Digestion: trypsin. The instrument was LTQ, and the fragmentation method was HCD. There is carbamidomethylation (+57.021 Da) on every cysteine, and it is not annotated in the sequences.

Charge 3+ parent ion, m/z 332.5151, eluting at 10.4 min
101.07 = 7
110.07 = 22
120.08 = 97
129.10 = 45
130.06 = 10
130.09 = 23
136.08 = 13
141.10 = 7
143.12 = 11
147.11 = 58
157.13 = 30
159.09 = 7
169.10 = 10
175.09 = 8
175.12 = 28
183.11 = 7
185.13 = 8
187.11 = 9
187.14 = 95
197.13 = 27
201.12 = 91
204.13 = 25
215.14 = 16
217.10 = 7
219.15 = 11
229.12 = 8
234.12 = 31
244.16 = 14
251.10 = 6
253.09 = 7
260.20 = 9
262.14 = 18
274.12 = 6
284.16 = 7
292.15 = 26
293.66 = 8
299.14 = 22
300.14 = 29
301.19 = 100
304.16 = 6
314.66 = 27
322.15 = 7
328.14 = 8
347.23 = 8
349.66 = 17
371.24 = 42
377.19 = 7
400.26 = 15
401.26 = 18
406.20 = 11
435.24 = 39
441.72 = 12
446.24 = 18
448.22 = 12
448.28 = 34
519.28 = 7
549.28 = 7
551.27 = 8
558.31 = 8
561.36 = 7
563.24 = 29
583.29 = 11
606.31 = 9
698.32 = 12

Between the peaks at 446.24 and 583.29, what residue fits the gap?
The residue matching the gap of 137.05 is histidine (H), residue mass 137.06.

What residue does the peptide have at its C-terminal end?
Arginine, i.e. R.

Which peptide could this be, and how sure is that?
IALDHAAER (prob. 0.99)

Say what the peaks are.
157.13 is a2 | 175.12 is y1 | 292.15 is y5^2 | 110.07 is imm(H) | 446.24 is y4 | 349.66 is y6^2 | 441.72 is y8^2 | 698.32 is y6 | 583.29 is y5 | 406.20 is y7^2 | 185.13 is b2 | 304.16 is y2

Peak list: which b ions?
b2.

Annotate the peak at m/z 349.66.
The signal at m/z 349.66 is annotated y6^2: the last 6 residues (DHAAER), charge 2+.

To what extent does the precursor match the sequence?
The calculated m/z equals 332.5138; accordingly, the error equals +3.9 ppm.